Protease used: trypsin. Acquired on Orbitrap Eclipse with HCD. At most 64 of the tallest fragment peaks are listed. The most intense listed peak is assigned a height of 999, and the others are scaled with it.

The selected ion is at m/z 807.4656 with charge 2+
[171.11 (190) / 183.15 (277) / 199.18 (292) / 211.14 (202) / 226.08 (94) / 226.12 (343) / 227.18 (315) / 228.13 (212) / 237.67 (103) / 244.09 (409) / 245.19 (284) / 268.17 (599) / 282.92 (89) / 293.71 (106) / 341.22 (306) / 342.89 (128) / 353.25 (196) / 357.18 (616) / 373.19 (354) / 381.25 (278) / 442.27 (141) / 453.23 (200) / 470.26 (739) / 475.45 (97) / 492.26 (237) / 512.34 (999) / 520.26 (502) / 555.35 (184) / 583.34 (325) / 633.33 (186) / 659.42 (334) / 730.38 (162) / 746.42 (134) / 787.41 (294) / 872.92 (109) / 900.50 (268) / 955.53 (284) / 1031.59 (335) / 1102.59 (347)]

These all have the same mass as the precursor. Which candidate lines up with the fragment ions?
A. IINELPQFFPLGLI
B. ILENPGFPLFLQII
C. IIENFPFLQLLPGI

Answer: A

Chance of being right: 0.99
Peak identities:
- internal LG, 171.11
- internal LP-CO, 183.15
- a2, 199.18
- internal LP, 211.14
- internal PQ, 226.12
- b2, 227.18
- internal IN, 228.13
- internal NE, 244.09
- y2, 245.19
- internal PLG, 268.17
- b3, 341.22
- internal INE, 357.18
- internal PQF, 373.19
- internal PLGL, 381.25
- a4, 442.27
- b4-NH3, 453.23
- b4, 470.26
- y5, 512.34
- internal PQFF, 520.26
- a5, 555.35
- b5, 583.34
- y6, 659.42
- b8, 955.53
- y9, 1031.59
- b9, 1102.59